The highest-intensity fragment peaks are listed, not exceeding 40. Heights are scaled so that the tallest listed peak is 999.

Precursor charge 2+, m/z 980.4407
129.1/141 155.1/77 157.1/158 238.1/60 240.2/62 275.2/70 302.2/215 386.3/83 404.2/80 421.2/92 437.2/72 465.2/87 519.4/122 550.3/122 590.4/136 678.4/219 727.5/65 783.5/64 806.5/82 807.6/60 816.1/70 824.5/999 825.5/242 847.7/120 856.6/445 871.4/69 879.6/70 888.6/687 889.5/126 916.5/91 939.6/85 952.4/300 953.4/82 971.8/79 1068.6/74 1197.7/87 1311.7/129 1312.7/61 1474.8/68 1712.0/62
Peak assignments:
129.1  y1-H2O
157.1  a2
275.2  y2
386.3  y3-H2O
404.2  y3
519.4  y4
590.4  y5
727.5  y6
806.5  y7-H2O
824.5  y7
825.5  y7 isotope
879.6  y15-H2O++
888.6  y15++
939.6  y8
971.8  prec-H2O++
1068.6  y9
1197.7  y10
1311.7  y11
1312.7  y11 isotope
1474.8  y12
Proposed sequence: AIPGM(+15.99)YNEEDPHADEKK
Assignment confidence: confident, 99%
Lower-ranked matches: none
Molecular formula: C83H126N22O31S
Error: -0.6 ppm
Matched intensity: 58%
Source protein: Alpha-1,4 glucan phosphorylase (TGME49_310670, S8EYF4)
Residues: 36-52
Protein's organism: Toxoplasma gondii
Precursor neutral mass: 1958.867 Da

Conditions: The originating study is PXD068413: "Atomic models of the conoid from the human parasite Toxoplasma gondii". The sample was sourced from Toxoplasma gondii. The peptides result from digestion with trypsin. These spectra were measured on Orbitrap Eclipse. Fragments were measured at unit resolution, so match them within 0.5 m/z.